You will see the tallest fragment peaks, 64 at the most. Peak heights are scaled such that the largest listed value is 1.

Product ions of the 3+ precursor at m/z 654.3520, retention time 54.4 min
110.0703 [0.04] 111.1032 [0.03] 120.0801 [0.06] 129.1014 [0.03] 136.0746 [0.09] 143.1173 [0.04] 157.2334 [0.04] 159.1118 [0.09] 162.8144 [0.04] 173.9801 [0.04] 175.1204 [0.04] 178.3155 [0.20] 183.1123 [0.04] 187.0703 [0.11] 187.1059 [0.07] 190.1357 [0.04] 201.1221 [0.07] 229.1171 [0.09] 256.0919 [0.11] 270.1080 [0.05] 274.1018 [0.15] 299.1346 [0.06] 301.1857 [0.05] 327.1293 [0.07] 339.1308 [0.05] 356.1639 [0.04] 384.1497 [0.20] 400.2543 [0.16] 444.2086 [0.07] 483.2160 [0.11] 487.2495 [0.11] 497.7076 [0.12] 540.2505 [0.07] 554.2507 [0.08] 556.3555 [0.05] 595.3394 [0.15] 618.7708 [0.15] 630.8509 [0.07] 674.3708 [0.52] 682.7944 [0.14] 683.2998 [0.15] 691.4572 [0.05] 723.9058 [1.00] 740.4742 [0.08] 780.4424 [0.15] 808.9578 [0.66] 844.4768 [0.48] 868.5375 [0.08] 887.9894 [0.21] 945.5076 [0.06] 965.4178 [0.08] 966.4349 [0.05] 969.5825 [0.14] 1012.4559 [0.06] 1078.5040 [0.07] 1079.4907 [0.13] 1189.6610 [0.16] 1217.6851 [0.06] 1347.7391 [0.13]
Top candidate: AN[+0.9840]SAGIVSAGYTQALRPGVK
How sure: firm, 99%
PTMs: deamidation on N2; Molecular formula: C85H141N25O28; Calculated mass: 1960.0378 Da; Intensity explained: 67%; Bond coverage: 14 of 19; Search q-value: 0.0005; Observed mass: 1960.034 Da; Residues whose order the peaks leave open: G10-Y11, A14-L15, P17-K20
Annotated peaks:
  129.1014 y1-H2O
  136.0746 imm. Y
  159.1118 internal VS-CO
  187.0703 b2
  187.1059 internal VS
  256.0919 b3-H2O
  274.1018 b3
  327.1293 b4-H2O
  384.1497 b5-H2O
  400.2543 y4
  556.3555 y5
  595.3394 y11(2+)
  630.8509 y12(2+)
  674.3708 y13(2+)
  723.9058 y14(2+)
  740.4742 y7
  780.4424 y15(2+)
  808.9578 y16(2+)
  844.4768 y17(2+)
  868.5375 y8
  887.9894 y18(2+)
  945.5076 y19(2+)
  969.5825 y9
  1189.6610 y11
  1347.7391 y13

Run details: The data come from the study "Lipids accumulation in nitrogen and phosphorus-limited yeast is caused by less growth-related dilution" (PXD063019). Species listed for the study: Yarrowia lipolytica and Rhodotorula toruloides. Recorded for this sample: strain: IFO0880; material: cells; method: label-free data-dependent acquisition, Orbitrap Fusion Lumos. Peptides were produced with trypsin as the protease. Fragmentation type: HCD.